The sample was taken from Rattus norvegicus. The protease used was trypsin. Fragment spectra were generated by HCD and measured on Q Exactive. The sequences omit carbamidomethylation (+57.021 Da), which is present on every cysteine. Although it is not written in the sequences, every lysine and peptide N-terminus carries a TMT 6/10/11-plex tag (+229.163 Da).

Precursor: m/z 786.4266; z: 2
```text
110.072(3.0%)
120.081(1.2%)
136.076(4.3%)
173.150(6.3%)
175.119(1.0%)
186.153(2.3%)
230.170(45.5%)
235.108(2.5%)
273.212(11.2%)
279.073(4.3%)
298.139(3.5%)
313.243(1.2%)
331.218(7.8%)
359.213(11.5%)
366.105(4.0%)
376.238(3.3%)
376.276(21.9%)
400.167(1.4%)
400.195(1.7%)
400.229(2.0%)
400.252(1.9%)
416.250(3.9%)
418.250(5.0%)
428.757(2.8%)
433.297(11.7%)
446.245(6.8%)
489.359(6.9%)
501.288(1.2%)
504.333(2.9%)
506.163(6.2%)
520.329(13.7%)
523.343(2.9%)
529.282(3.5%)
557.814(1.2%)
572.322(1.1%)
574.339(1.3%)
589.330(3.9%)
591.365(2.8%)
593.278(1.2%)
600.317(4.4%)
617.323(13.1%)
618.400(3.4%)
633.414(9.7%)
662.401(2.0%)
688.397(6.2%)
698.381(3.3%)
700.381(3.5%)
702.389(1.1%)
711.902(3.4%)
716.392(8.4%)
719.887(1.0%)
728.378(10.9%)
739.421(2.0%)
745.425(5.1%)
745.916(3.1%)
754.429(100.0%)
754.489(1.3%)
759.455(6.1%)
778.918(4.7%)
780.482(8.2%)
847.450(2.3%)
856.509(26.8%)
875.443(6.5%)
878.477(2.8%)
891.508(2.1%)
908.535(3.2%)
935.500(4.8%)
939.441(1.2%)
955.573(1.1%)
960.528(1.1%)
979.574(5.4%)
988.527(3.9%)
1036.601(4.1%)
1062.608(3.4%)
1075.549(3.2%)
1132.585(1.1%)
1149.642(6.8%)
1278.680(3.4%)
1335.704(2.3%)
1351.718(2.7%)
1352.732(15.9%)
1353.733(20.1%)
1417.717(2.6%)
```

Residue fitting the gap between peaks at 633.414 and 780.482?
Gap of 147.068 observed, consistent with residue mass 147.068 for phenylalanine (F).

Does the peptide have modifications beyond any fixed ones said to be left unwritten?
Yes. Present: oxidation on M3.

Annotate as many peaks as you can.
m/z 754.429: precursor-CH4SO²⁺
m/z 230.170: tag ion
m/z 376.276: y1
m/z 520.329: y3
m/z 433.297: y2
m/z 359.213: b1
m/z 728.378: b5-CH4SO
m/z 633.414: y4
m/z 780.482: y5
m/z 331.218: a1
m/z 1149.642: y9-CH4SO
m/z 446.245: b2
m/z 875.443: b6-CH4SO
m/z 979.574: y7
m/z 418.250: a2
m/z 600.317: b4-CH4SO
m/z 988.527: b7-CH4SO
m/z 529.282: b3-CH4SO
m/z 1062.608: y8-CH4SO
m/z 908.535: y6
m/z 891.508: y6-NH3
m/z 939.441: b6
m/z 120.081: imm F
m/z 593.278: b3
m/z 1132.585: b9-CH4SO

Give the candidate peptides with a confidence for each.
ESM(ox)AQFLSGK [confident, 99%]
Probably co-isolated: WNSVPPASAGK, 2+, precursor 786.45. Ions: y3 504.333, y4 591.365, b3 617.323, y5 662.401, b4 716.392, y6 759.455, y7 856.509, y8 955.573